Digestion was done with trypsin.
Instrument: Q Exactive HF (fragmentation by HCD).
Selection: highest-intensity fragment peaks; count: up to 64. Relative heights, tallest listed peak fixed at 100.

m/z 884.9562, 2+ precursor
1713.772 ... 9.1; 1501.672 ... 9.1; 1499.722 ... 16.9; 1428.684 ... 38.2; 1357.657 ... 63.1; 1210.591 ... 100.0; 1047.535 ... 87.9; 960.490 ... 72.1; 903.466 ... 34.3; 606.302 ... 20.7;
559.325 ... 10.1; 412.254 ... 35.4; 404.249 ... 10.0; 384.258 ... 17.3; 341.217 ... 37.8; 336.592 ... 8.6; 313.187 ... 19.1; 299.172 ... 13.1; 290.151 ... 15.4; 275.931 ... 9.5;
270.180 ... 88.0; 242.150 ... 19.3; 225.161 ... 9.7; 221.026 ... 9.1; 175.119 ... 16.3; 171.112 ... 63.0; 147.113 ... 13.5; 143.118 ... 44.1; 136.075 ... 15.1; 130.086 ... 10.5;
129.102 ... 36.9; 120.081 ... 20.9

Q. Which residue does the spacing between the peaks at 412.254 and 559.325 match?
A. The separation is 147.071, consistent with phenylalanine (F) at residue mass 147.068.

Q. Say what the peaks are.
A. y1+ = 147.113, y3+ = 404.249, y5+ = 606.302, y8+ = 903.466, y9+ = 960.490, y10+ = 1047.535, y11+ = 1210.591, y12+ = 1357.657, y13+ = 1428.684, y14+ = 1499.722, b2+ = 171.112, b3+ = 270.180, b4+ = 341.217, b5+ = 412.254, b6+ = 559.325, y1-H2O+ = 129.102, y1-NH3+ = 130.086, a2+ = 143.118, a5+ = 384.258, int VAA = 242.150, int AAF = 290.151, imm(F) = 120.081, imm(Y) = 136.075

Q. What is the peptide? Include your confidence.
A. GIVAAFYSGPSLSDKEK
Probability: 0.99
Could also be: none found

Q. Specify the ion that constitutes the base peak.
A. Assignment for m/z 1210.591: y11+, i.e. the last 11 residues (YSGPSLSDKEK), charge 1+.

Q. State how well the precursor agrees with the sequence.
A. Calc. m/z 884.9594, error -3.7 ppm.

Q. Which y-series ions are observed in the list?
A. y1, y3, y5, y8, y9, y10, y11, y12, y13 and y14.